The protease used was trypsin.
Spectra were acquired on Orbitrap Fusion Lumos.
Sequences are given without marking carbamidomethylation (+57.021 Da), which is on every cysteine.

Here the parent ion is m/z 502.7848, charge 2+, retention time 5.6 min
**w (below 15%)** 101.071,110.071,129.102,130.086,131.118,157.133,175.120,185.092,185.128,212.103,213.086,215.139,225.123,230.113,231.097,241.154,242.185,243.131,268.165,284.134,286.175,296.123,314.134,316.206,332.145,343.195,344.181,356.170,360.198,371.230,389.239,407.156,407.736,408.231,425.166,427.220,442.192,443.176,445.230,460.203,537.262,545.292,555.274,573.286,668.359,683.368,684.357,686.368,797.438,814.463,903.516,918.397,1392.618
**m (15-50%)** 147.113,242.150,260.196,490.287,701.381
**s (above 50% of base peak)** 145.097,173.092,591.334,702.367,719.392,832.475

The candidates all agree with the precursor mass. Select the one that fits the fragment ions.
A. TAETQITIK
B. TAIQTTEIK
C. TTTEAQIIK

Answer B: TAIQTTEIK. In terms of matched b and y ions, the counts are 5 for A, 11 for B and 3 for C.

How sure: high, 99%
What each peak is: 101.07: Q immonium, 129.10: y1-H2O, 130.09: y1-NH3, 145.10: a2, 147.11: y1, 157.13: internal AI-CO, 173.09: b2, 185.13: internal AI, 212.10: internal QT-H2O, 213.09: internal TE-H2O, 230.11: internal QT, 231.10: internal TE, 242.15: internal IQ, 242.19: y2-H2O, 260.20: y2, 268.17: b3-H2O, 286.18: b3, 314.13: internal TTE-H2O, 332.15: internal TTE, 343.20: internal IQT, 344.18: internal TEI, 360.20: y6++, 371.23: y3-H2O, 389.24: y3, 407.74: y7-H2O++, 408.23: y7-NH3++, 445.23: internal TTEI, 460.20: internal QTTE, 490.29: y4, 591.33: y5, 701.38: y6-H2O, 702.37: y6-NH3, 719.39: y6, 814.46: y7-H2O, 832.48: y7, 903.52: y8